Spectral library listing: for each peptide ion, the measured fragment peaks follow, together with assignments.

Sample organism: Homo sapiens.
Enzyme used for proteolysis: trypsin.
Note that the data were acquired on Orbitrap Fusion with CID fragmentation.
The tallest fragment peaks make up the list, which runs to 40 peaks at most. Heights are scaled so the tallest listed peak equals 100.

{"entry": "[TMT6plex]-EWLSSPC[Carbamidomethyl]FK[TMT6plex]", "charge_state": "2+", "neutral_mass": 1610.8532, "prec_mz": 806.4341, "mz": [230.22, 331.22, 359.22, 376.26, 517.29, 523.35, 545.34, 546.27, 630.38, 658.45, 659.48, 683.44, 727.49, 745.40, 746.52, 760.75, 779.58, 780.43, 781.42, 782.40, 788.58, 791.56, 797.55, 814.44, 815.40, 832.45, 833.51, 867.51, 868.48, 954.48, 955.55, 1067.56, 1068.62, 1236.65, 1253.66, 1254.73, 1382.68, 1453.76, 1454.77, 1456.78], "h": [6, 13, 40, 16, 12, 9, 46, 8, 12, 55, 7, 7, 11, 41, 10, 7, 6, 100, 17, 6, 8, 7, 27, 14, 6, 42, 7, 36, 6, 75, 17, 32, 9, 7, 38, 16, 11, 20, 25, 22], "label": ["", "a(1)", "b(1)", "", "a(2)", "y(2)", "", "", "a(3)", "", "", "", "", "b(4)", "", "", "", "y(4)", "y(4) M+1", "", "", "", "", "b(5)-H2O", "", "b(5)", "", "", "", "y(6)", "", "y(7)", "", "y(8)-NH3", "y(8)", "", "", "", "", ""]}
Estimated probability: 99%